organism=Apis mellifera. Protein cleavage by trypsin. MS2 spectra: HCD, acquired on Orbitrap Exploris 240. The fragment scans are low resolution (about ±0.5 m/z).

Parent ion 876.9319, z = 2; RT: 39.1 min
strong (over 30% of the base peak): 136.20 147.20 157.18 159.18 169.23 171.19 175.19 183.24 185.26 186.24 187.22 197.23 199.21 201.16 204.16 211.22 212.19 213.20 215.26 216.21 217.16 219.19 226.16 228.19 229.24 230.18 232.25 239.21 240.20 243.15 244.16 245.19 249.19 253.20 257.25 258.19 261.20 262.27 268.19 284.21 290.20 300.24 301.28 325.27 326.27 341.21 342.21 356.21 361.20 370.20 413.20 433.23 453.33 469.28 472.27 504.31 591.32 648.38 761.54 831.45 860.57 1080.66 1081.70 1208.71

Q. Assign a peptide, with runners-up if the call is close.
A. GFPNEQGYVLSSIEGR - 0.99

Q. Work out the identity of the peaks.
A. 175.19 (y(1) +R), 232.25 (y(2) +G), 361.20 (y(3) +E), 648.38 (y(6) +SSI), 761.54 (y(7) +L), 860.57 (y(8) +V), 1080.66 (y(10) +GY), 1208.71 (y(11) +Q), 157.18 (y(1)-H2O), 284.21 (b(3)-H2O), 136.20 (imm. Y), 1081.70 (y(10) 13C)

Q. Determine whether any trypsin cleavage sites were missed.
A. No, none.

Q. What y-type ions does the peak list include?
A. y1, y2, y3, y6, y7, y8, y10 and y11.

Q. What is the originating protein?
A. Mitotic checkpoint protein BUB3 (410050, A0A7M7MXU6), residues 187 to 202.